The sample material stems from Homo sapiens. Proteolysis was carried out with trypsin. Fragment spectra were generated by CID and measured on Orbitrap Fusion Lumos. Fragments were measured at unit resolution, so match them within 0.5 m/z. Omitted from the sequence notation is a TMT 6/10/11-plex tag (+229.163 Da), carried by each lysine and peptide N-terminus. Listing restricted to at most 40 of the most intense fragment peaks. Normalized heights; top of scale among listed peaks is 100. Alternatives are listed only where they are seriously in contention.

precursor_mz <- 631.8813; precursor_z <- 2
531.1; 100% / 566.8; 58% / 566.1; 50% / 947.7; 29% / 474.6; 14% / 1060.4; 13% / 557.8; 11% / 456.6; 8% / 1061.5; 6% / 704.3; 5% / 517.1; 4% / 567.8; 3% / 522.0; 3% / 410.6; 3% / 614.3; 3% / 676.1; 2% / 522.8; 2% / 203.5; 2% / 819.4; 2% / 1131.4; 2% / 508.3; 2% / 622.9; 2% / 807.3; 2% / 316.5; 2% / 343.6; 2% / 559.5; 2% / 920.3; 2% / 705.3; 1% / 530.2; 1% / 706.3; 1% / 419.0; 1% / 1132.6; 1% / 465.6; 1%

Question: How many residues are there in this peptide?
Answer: 9 residues in total.

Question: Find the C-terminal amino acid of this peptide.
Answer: The residue is leucine or isoleucine (L/I).

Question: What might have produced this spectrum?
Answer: ILTFDQLAL (confidence 99%)

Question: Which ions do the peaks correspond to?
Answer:
- b2, 456.6
- b4, 704.3
- b5, 819.4
- b6, 947.7
- b7, 1060.4
- b4+i, 705.3
- b7+i, 1061.5

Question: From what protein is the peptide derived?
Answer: Large ribosomal subunit protein eL18 (RPL18, Q07020), residues 120 to 128.

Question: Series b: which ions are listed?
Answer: b2, b4, b5, b6 and b7.

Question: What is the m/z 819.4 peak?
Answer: m/z 819.4 = b5; the first 5 residues (ILTFD), charge 1+.